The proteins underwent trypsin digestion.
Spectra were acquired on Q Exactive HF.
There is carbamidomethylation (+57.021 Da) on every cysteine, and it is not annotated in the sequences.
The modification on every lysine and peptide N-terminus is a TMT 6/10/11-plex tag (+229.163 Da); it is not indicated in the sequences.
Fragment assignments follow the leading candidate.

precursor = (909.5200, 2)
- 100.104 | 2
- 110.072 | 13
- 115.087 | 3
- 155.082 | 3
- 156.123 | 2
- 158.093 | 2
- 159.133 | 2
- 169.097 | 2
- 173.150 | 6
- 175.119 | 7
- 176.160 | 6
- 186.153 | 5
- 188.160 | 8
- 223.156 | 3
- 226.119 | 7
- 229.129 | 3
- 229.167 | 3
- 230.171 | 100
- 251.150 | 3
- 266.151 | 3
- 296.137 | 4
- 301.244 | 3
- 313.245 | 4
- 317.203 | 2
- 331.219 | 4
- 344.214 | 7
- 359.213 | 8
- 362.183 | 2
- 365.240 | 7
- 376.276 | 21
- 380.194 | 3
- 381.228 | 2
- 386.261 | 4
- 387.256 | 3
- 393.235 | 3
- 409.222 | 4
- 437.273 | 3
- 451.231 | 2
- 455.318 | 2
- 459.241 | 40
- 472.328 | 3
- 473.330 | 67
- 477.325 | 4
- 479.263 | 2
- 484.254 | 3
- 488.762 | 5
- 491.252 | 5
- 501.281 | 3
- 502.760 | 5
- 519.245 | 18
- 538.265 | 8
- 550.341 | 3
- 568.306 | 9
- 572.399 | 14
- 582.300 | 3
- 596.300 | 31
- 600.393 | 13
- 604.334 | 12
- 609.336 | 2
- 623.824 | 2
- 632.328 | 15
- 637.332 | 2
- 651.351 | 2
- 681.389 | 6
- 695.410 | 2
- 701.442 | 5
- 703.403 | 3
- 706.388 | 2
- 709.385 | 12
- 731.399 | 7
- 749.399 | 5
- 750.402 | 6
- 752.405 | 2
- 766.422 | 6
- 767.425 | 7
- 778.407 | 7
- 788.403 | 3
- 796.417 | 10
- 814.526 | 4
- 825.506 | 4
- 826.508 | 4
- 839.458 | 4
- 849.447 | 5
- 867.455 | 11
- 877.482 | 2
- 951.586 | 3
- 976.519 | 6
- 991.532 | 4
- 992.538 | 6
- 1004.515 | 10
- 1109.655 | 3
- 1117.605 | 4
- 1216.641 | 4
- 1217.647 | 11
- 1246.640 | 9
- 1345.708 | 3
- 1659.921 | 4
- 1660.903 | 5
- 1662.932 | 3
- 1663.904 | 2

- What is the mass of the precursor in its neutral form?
  A neutral mass of 1817.025 Da follows from (m/z − 1.00728) × 2.

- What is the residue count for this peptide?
  Number of residues: 12.

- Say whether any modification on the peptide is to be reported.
  Modifications to report: none.

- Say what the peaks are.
  376.276 y1; 473.330 y2; 572.399 y3; 701.442 y4; 814.526 y5; 951.586 y6; 1109.655 y8; 344.214 b1; 459.241 b2; 596.300 b3; 709.385 b4; 796.417 b5; 867.455 b6; 1004.515 b7; 502.760 b7(2+); 1117.605 b8; 1246.640 b9; 623.824 b9(2+); 1345.708 b10; 455.318 y2-18; 778.407 b5-18; 849.447 b6-18; 568.306 a3; 681.389 a4; 839.458 a6; 976.519 a7; 223.156 int HI-28; 251.150 int HI; 296.137 int SAH; 362.183 int HLE-18; 380.194 int HLE; 409.222 int HISA; 451.231 int AHLE; 479.263 int HLEV; 110.072 imm. H; 230.171 intact tag

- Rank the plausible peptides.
  1. NDHISAHLEVPK (prob. 0.99)

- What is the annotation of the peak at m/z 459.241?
  The ion observed at m/z 459.241 is b2. It represents the first 2 residues (ND), charge 1+.